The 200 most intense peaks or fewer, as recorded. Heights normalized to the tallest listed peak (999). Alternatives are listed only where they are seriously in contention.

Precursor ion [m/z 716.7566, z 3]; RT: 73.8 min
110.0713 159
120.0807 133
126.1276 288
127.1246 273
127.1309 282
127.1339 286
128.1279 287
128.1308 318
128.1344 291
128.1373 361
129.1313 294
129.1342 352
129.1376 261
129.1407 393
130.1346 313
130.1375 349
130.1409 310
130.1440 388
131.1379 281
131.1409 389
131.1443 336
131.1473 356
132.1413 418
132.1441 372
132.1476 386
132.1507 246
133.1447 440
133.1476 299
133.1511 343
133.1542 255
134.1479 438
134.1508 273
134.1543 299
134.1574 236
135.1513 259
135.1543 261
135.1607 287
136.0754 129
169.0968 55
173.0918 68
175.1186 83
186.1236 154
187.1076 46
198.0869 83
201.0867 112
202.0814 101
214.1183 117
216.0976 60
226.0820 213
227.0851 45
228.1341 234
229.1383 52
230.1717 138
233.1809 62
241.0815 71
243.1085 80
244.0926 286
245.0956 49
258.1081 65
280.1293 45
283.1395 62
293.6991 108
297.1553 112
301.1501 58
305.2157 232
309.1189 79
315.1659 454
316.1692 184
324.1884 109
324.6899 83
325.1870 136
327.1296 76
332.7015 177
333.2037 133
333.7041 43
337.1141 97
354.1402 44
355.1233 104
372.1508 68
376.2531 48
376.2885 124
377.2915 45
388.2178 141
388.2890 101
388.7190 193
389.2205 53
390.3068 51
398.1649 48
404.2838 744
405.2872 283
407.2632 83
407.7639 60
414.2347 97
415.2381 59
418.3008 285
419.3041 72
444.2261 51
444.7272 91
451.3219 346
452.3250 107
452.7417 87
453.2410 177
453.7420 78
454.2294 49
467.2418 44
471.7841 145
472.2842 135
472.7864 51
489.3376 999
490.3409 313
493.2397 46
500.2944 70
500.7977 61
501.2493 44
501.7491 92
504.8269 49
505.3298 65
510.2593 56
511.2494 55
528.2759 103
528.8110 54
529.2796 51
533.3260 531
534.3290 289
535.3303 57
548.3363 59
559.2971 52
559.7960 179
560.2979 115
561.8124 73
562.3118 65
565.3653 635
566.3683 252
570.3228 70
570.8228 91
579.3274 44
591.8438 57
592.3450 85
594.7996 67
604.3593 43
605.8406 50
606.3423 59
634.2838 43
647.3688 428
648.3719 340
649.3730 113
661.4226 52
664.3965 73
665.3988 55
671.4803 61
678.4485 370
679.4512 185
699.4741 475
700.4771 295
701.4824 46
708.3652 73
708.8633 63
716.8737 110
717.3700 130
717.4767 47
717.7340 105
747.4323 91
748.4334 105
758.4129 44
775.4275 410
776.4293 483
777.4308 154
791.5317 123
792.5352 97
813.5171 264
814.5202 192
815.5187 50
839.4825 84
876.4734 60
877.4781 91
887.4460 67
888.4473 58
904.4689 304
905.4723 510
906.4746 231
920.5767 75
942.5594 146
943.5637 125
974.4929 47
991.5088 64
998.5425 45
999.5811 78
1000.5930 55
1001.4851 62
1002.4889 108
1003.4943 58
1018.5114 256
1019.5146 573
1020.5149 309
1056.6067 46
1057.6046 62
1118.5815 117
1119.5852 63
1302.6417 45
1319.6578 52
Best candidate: (tmtpro)-LAPLNEGGTAELLNK(tmtpro)
Certainty: 0.99
Mods: a TMTpro tag on the N-terminus and a TMTpro tag on K15
Molecular formula: C83[13C]14H164N20[15N]4O29
Monoisotopic mass: 2147.2447 Da
Share of listed intensity explained: 54%
Cleavages seen: 12 of 14
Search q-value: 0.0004
Protein match: Leucine zipper transcription factor-like protein 1 (LZTFL1, Q9NQ48)
Taxon: Homo sapiens
Neutral mass: 2147.248 Da
Order taken from the database: P3-L4, T9-A10
What each peak is: 451.3219 y1 +K(tmtpro), 565.3653 y2 +N, 678.4485 y3 +L, 791.5317 y4 +L, 920.5767 y5 +E, 418.3008 b1 +(tmtpro)-L, 489.3376 b2 +A, 699.4741 b4 +PL, 813.5171 b5 +N, 942.5594 b6 +E, 999.5811 b7 +G, 1056.6067 b8 +G, 548.3363 y2-NH3, 661.4226 y3-NH3, 390.3068 a1, 671.4803 a4, 198.0869 internal-GGT-H2O, 216.0976 internal-GGT, 226.0820 internal-EGG-H2O, 244.0926 internal-EGG, 325.1870 internal-PLN, 454.2294 internal-PLNE, 511.2494 internal-PLNEG, 305.2157 cleaved tag, 126.1276 reporter, 127.1246 reporter, 127.1309 reporter, 127.1339 reporter, 128.1279 reporter, 128.1308 reporter, 128.1344 reporter, 128.1373 reporter, 129.1313 reporter, 129.1342 reporter, 129.1376 reporter, 129.1407 reporter, 130.1346 reporter, 130.1375 reporter, 130.1409 reporter, 130.1440 reporter, 131.1379 reporter, 131.1409 reporter, 131.1443 reporter, 131.1473 reporter, 132.1413 reporter, 132.1441 reporter, 132.1476 reporter, 132.1507 reporter, 133.1447 reporter, 133.1476 reporter, 133.1511 reporter, 133.1542 reporter, 134.1479 reporter, 134.1508 reporter, 134.1543 reporter, 134.1574 reporter, 135.1513 reporter, 135.1543 reporter, 135.1607 reporter, 227.0851 internal-EGG-H2O iso1, 245.0956 internal-EGG iso1, 419.3041 b1 iso1, 452.3250 y1 iso1, 490.3409 b2 iso1, 566.3683 y2 iso1, 679.4512 y3 iso1, 700.4771 b4 iso1, 701.4824 b4 iso2, 792.5352 y4 iso1, 814.5202 b5 iso1, 815.5187 b5 iso2, 943.5637 b6 iso1, 1000.5930 b7 iso1

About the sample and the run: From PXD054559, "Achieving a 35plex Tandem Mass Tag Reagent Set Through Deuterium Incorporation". The sample was sourced from Homo sapiens. The peptides come from proteins digested with trypsin. MS2 fragmentation method: HCD.